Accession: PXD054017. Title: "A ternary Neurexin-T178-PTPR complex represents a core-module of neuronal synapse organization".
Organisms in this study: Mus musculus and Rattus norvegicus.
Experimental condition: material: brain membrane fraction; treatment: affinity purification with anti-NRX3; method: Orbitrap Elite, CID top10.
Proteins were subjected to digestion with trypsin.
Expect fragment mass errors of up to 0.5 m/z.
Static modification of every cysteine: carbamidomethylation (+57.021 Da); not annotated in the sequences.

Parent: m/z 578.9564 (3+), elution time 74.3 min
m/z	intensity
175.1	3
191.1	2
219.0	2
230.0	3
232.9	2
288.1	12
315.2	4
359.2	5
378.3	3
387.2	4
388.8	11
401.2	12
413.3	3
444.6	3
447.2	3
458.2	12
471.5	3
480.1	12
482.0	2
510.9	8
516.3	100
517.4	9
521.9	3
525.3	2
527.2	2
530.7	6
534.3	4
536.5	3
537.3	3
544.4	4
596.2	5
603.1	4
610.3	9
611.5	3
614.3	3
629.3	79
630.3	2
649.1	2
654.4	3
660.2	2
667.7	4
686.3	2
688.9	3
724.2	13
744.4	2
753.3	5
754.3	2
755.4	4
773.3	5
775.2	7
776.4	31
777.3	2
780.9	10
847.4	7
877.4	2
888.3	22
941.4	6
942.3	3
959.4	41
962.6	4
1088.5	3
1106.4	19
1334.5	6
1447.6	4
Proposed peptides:
- NDEVSS(fo)LDAFLDLIR: leaning, 80%
- NDEVS(fo)SLDAFLDLIR: doubtful, 5%
Measured neutral mass: 1733.847 Da
Annotated peaks under the best match: 175.1 -> y1, 288.1 -> y2, 401.2 -> y3, 516.3 -> y4, 629.3 -> y5, 315.2 -> y5++, 776.4 -> y6, 388.8 -> y6++, 847.4 -> y7, 962.6 -> y8, 688.9 -> y12++, 753.3 -> y13++, 230.0 -> b2, 458.2 -> b4, 660.2 -> b6, 773.3 -> b7, 387.2 -> b7++, 888.3 -> b8, 444.6 -> b8++, 959.4 -> b9, 480.1 -> b9++, 1106.4 -> b10, 610.3 -> b11++, 1334.5 -> b12, 667.7 -> b12++, 1447.6 -> b13, 724.2 -> b13++, 780.9 -> b14++, 744.4 -> y13-H2O++, 527.2 -> b5-H2O, 755.4 -> b7-H2O, 378.3 -> b7-H2O++, 517.4 -> y4 isotope, 777.3 -> y6 isotope